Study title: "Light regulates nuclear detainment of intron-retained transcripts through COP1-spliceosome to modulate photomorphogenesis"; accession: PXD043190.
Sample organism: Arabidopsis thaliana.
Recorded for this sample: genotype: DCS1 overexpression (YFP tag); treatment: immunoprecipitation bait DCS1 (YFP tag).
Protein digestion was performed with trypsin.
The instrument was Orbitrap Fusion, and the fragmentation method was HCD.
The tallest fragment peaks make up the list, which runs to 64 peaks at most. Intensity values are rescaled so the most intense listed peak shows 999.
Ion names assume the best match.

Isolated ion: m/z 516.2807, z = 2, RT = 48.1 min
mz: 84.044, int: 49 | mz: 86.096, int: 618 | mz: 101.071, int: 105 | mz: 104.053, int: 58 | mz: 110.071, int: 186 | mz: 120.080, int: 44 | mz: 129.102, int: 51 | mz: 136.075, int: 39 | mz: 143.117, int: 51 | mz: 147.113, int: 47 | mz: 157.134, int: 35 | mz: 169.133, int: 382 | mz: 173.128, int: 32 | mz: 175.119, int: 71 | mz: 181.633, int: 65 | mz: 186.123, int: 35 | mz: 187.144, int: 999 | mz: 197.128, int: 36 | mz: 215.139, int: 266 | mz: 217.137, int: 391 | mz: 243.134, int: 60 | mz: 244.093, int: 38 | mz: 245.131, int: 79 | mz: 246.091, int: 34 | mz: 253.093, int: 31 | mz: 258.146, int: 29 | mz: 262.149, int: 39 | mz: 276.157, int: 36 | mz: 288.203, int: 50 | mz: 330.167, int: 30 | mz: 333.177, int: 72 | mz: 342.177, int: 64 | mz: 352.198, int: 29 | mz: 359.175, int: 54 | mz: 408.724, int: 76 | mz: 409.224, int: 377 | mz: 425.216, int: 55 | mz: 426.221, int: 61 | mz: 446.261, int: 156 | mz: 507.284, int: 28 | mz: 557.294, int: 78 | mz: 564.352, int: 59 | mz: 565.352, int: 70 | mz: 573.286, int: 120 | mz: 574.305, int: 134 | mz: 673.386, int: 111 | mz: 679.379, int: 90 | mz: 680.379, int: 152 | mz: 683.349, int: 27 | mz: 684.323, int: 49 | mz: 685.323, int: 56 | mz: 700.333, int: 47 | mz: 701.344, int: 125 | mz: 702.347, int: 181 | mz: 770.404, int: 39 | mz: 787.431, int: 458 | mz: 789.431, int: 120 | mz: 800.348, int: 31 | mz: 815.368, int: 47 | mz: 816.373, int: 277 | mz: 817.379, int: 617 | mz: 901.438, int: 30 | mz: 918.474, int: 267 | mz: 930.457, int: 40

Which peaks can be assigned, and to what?
m/z 84.04: imm E-H2O
m/z 86.10: imm L/I
m/z 101.07: imm Q
m/z 104.05: imm M
m/z 129.10: y1-H2O
m/z 147.11: y1
m/z 217.14: a2
m/z 245.13: b2
m/z 258.15: y2-H2O
m/z 276.16: y2
m/z 333.18: y3
m/z 342.18: int(NVQ)
m/z 359.18: b3
m/z 446.26: y4
m/z 557.29: y5-NH3
m/z 673.39: y6
m/z 770.40: y7-NH3
m/z 787.43: y7
m/z 901.44: y8-NH3
m/z 918.47: y8

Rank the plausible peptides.
IMNVQLGEK
Probability correct: 0.99

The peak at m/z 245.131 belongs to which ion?
The signal at m/z 245.131 is annotated b2: the first 2 residues (IM), charge 1+.

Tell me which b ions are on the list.
b2 and b3.

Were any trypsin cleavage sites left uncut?
There are none.

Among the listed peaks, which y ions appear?
y1, y2, y3, y4, y6, y7 and y8.